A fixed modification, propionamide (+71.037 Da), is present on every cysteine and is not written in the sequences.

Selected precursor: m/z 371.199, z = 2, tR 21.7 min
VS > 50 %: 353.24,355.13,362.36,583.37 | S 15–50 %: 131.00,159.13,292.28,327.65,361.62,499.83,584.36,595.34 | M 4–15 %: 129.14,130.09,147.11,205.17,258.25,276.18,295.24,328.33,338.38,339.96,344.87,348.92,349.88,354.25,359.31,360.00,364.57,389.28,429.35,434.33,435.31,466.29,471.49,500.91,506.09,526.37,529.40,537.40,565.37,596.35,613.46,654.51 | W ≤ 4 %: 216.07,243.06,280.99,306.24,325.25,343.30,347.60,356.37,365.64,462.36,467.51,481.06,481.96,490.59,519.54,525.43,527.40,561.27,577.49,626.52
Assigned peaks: y1-H2O at 129.14, a2 at 131.00, y1 at 147.11, b2 at 159.13, b3 at 216.07, y2 at 276.18, y5++ at 292.28, a4 at 325.25, y6++ at 327.65, b4 at 353.24, b4 iso1 at 354.25, precursor-H2O++ at 362.36, y3 at 389.28, b5 at 466.29, y4 at 526.37, y4 iso1 at 527.40, y5-H2O at 565.37, y5 at 583.37, y5 iso1 at 584.36, b6 at 595.34, b6 iso1 at 596.35
Candidate: SAGHIEK - 0.99
Modifications: none
Formula: C31H52N10O11
Monoisotopic mass: 740.3817 Da
Protein: Oxidative stress glutamate synthase (CD630_08280, Q18A21)
Position in protein: 300-306
Organism: Clostridioides difficile
Observed mass: 740.383 Da

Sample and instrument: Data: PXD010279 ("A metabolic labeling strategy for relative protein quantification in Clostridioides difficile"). Origin (species): Clostridioides difficile 630. Recorded for this sample: strain: 630Δerm; material: cells; extract: cytosolic protein fraction; medium: brain heart infusion (BHI) complex medium; time: late exponential phase; internal standard: 15N-labelled cells grown on 15N-CDCM. Cleavage enzyme: trypsin. Instrument = LTQ Orbitrap Velos; fragmentation = CID. Fragment m/z values are accurate only to about 0.5.